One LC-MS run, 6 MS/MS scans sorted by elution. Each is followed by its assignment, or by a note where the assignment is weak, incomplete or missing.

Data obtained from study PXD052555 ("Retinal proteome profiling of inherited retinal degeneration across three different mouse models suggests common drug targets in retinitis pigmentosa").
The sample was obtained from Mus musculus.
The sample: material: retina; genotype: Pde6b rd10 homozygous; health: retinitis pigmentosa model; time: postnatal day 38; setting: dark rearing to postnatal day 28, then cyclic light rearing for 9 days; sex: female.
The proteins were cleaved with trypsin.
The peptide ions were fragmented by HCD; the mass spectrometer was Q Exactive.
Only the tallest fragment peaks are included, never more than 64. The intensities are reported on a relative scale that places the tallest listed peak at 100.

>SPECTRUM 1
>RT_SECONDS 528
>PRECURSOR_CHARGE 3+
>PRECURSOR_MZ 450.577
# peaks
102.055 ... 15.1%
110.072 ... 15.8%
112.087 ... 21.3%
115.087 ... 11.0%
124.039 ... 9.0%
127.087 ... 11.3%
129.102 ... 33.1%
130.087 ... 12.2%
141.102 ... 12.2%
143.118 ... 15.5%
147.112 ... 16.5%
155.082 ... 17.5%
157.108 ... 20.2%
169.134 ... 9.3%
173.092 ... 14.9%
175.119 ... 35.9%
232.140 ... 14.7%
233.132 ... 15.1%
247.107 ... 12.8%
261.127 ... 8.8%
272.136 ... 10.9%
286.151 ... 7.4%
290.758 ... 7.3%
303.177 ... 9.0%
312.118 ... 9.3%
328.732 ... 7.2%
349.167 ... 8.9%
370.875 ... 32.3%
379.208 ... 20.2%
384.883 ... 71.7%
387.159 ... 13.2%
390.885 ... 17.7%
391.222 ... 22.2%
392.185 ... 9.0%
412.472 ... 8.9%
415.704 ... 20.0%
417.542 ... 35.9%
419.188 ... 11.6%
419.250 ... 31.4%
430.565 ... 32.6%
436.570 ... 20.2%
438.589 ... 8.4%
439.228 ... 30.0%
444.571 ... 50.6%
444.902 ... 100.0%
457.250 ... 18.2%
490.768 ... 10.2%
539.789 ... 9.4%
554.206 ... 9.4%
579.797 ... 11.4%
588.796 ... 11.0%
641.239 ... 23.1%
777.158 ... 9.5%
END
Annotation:
175.12	y1 +R
272.14	b2 +RD
387.16	b3 +D
349.17	b6^2 +RGP
539.79	b9^2 +PQR
157.11	y1-H2O
588.80	y10-NH3^2
579.80	b10-NH3^2
444.57	precursor-H2O^3
444.90	precursor-NH3^3
112.09	Imm-R-NH3
Best candidate: RDDRGPPQRPR
Match confidence: 0.99

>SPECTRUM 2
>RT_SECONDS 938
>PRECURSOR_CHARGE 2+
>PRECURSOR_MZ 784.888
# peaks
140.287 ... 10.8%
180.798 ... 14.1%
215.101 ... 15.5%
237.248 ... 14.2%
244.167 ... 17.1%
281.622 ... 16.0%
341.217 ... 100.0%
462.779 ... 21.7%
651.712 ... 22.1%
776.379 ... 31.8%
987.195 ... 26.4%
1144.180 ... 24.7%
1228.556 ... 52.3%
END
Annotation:
244.17	y2 +PK
341.22	y3 +P
1228.56	b14
776.38	precursor-NH3^2
Best candidate: SRSPGTPAGEGSGSPPK
Match confidence: 0.60
Competing matches: something unlisted, 0.40

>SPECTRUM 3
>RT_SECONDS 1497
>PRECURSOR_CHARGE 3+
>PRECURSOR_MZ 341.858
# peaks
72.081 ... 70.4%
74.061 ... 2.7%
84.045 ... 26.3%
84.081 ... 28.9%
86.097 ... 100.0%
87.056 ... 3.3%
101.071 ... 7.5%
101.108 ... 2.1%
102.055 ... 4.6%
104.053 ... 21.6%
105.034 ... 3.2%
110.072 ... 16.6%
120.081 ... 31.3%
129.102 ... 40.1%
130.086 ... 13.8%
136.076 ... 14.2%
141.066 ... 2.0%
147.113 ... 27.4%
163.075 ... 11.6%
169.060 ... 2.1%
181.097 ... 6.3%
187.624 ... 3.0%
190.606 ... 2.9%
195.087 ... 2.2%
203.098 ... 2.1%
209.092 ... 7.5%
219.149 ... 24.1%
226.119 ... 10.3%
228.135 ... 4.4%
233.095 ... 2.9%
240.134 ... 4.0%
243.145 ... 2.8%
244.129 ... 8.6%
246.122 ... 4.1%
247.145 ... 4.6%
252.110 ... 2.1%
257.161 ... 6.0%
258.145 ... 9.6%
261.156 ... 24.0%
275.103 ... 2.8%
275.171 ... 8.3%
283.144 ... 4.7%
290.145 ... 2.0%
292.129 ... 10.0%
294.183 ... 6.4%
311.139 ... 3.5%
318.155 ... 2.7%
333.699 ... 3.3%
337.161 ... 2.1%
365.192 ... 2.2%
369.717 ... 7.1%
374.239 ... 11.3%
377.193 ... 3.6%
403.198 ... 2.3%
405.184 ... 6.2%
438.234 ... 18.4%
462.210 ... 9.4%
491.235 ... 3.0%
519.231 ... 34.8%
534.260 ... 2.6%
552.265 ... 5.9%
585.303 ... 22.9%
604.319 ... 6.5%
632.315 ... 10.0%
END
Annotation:
147.11	y1 +K
74.06	y1^2
261.16	y2 +N
374.24	y3 +I
187.62	y3^2
369.72	y7^2
129.10	y1-H2O
130.09	y1-NH3
243.15	y2-H2O
244.13	y2-NH3
169.06	b2-H2O
405.18	b4-H2O
203.10	b4-H2O^2
462.21	b5-H2O
519.23	b6-H2O
632.32	b7-H2O
102.06	a1
258.15	a3
195.09	int HG
228.14	int IN
252.11	int HGG
365.19	int HGGL
72.08	Imm-V
84.05	Imm-E-H2O
84.08	Imm-K-NH3
86.10	Imm-L/I
87.06	Imm-N
101.11	Imm-K
110.07	Imm-H
Best candidate: EGVHGGLINK
Match confidence: 0.90

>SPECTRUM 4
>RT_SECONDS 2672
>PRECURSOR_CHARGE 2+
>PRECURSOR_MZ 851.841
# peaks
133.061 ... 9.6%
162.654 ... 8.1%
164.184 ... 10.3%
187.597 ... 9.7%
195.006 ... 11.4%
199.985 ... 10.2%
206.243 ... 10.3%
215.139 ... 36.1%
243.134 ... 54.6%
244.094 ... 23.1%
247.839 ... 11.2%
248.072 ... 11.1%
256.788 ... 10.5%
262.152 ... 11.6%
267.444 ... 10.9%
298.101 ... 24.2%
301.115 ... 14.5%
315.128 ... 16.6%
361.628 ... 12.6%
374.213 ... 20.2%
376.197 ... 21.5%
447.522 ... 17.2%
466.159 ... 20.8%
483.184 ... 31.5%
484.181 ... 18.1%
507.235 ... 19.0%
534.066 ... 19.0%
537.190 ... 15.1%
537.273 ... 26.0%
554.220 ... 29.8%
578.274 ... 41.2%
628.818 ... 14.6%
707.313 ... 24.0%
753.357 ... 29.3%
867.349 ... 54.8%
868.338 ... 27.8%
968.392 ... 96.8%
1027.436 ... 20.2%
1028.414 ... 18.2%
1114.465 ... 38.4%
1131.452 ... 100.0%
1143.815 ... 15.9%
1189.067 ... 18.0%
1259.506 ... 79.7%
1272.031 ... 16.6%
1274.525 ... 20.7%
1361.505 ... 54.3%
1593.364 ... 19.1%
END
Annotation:
262.15	y2 +SR
376.20	y3 +N
507.24	y4 +M
578.27	y5 +A
707.31	y6 +E
867.35	y7 +C[+57.0215]
968.39	y8 +T
1131.45	y9 +Y
1259.51	y11 +GA
298.10	b3-H2O
483.18	b5-H2O
554.22	b6-H2O
244.09	int DQ
301.12	int DQG
315.13	int ADQ
Best candidate: EADQGAYTC[+57.0215]EAMNSR
Match confidence: 0.99

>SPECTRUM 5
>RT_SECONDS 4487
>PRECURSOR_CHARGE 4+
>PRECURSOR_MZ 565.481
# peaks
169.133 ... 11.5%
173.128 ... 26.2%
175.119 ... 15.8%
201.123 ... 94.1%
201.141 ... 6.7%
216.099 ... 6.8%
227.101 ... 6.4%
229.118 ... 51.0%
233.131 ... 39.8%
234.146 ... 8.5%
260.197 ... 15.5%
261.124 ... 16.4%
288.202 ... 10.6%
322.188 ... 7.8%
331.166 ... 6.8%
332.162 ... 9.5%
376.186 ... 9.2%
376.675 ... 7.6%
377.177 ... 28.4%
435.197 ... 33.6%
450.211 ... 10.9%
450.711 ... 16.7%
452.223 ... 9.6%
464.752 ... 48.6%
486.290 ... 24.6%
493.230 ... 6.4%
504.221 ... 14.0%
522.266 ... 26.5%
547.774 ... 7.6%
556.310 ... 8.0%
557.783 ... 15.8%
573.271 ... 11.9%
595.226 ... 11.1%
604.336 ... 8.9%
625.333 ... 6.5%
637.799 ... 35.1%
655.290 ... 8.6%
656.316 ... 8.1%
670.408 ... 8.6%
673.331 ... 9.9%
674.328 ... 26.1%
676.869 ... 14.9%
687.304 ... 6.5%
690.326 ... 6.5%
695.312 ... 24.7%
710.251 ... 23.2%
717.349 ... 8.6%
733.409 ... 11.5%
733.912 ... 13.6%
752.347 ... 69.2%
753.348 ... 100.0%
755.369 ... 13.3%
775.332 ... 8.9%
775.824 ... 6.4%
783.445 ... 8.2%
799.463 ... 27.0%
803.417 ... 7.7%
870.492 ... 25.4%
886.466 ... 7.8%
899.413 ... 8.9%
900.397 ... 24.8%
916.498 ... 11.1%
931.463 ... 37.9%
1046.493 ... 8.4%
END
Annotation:
175.12	y1 +R
625.33	y5
464.75	y7^2 +FR
522.27	y8^2 +D
557.78	y9^2 +A
637.80	y10^2 +C[+57.0215]
695.31	y11^2 +D
775.33	y12^2 +C[+57.0215]
435.20	b3 +RYD
595.23	b4 +C[+57.0215]
710.25	b5 +D
Best candidate: RYDC[+57.0215]DC[+57.0215]DC[+57.0215]ADFRSYLSR
Match confidence: 0.99
Probably mixed in: DLFPYEESK, charge 2, m/z 564.27; its peaks: b2 229.12, y2 234.15, b3 376.19, y5 655.29, y6 752.35, y7 899.41

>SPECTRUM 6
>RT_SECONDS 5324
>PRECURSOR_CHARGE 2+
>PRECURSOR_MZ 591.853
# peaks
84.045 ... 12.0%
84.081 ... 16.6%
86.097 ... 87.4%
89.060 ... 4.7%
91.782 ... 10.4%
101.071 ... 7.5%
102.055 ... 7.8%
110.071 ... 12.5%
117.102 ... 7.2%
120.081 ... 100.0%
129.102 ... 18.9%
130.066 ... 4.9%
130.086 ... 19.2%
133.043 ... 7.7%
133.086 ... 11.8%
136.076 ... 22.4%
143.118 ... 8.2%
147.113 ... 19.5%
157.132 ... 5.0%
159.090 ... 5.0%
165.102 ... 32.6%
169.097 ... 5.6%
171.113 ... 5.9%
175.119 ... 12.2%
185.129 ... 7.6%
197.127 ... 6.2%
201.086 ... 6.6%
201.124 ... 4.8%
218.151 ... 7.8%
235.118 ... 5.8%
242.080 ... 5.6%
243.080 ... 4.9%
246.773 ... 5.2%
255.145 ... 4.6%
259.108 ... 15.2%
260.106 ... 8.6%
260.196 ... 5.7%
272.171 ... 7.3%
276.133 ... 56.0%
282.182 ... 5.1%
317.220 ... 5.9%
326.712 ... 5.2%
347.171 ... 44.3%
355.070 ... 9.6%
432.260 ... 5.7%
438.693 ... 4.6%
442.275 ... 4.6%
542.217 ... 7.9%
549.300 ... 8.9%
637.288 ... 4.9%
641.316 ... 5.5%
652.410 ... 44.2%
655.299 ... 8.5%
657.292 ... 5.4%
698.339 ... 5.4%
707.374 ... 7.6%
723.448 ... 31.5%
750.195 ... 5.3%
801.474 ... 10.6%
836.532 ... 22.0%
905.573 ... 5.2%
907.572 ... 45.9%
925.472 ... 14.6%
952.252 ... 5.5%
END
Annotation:
175.12	y1 +R
272.17	y2 +P
442.28	y4 +AV
652.41	y6 +PL
326.71	y6^2
723.45	y7 +A
836.53	y8 +I
907.57	y9 +A
276.13	b2 +FQ
347.17	b3 +A
255.15	y2-NH3
259.11	b2-NH3
143.12	int AV-CO
157.13	int AI-CO
169.10	int AP
171.11	int AV
185.13	int AI
197.13	int VP
282.18	int IAP
84.05	Imm-Q-NH3
86.10	Imm-L/I
101.07	Imm-Q
120.08	Imm-F
Best candidate: FQAIAPLAVPR
Match confidence: 0.99